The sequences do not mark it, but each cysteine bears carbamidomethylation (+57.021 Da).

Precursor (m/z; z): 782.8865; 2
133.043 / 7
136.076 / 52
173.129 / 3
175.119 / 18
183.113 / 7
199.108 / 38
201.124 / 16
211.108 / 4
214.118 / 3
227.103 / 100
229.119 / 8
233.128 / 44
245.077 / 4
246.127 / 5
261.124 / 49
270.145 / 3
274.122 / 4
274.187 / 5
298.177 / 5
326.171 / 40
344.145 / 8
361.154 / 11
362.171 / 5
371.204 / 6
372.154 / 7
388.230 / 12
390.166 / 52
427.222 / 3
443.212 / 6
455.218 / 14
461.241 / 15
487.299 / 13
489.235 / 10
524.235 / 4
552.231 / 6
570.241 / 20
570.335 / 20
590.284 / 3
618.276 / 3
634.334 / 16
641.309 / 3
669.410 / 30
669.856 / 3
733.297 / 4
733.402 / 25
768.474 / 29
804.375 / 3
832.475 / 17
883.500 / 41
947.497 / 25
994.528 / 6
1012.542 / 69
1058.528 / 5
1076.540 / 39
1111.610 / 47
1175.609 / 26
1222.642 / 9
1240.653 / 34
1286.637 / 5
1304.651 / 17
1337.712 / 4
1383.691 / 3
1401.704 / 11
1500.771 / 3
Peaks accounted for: internal-PE at 227.103 | y9-CH4SO at 1012.542 | immonium Y at 136.076 | b3 at 390.166 | b2 at 261.124 | y10-CH4SO at 1111.610 | a2 at 233.128 | y8-CH4SO at 883.500 | internal-PEV at 326.171 | y9 at 1076.540 | internal-PE-CO at 199.108 | y11-CH4SO at 1240.653 | y7-CH4SO at 768.474 | y10 at 1175.609 | y8 at 947.497 | y6 at 733.402 | y5-CH4SO at 570.335 | internal-PEVED at 570.241 | y1 at 175.119 | y7 at 832.475 | y11 at 1304.651 | y5 at 634.334 | internal-EV-CO at 201.124 | a4 at 461.241 | y4 at 487.299 | y3 at 388.230 | y12 at 1401.704 | internal-M[+15.9949]VN at 361.154 | b4 at 489.235 | internal-VED at 344.145 | internal-EV at 229.119 | b3-H2O at 372.154 | y3-NH3 at 371.204 | internal-VEDV at 443.212 | y2 at 274.187 | y9-H2O at 1058.528 | y11-H2O at 1286.637 | a3 at 362.171 | internal-EV-H2O at 211.108 | b6 at 733.297 | internal-ED at 245.077 | y12-CH4SO at 1337.712 | b5 at 618.276 | internal-VN at 214.118 | a5 at 590.284 | y12-H2O at 1383.691
Best match: YPEVEDVVM[+15.9949]VNVR
Chance of being right: 0.99
Also possible: -
Modified residues: oxidation on M9 | Error: -1.2 ppm | Bond coverage: 12 of 12 | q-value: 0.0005 | Neutral mass: 1563.758 Da

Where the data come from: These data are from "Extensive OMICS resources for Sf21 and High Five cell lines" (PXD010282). Organisms in this study: Spodoptera frugiperda and Trichoplusia ni. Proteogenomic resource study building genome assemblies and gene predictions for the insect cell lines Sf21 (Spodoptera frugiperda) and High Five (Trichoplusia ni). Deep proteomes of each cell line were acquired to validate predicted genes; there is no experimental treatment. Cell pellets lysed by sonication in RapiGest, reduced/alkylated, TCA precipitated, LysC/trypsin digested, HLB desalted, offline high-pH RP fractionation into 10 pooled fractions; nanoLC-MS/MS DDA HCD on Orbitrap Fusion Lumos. Experimental condition: strain: Sf21; material: cells; extract: tryptic peptides, high pH reversed-phase prefractionated; method: MaxQuant Andromeda peak list, HCD FTMS. The sample was digested using trypsin. Where isotope peaks gave a fragment's charge, it was converted to its singly charged m/z.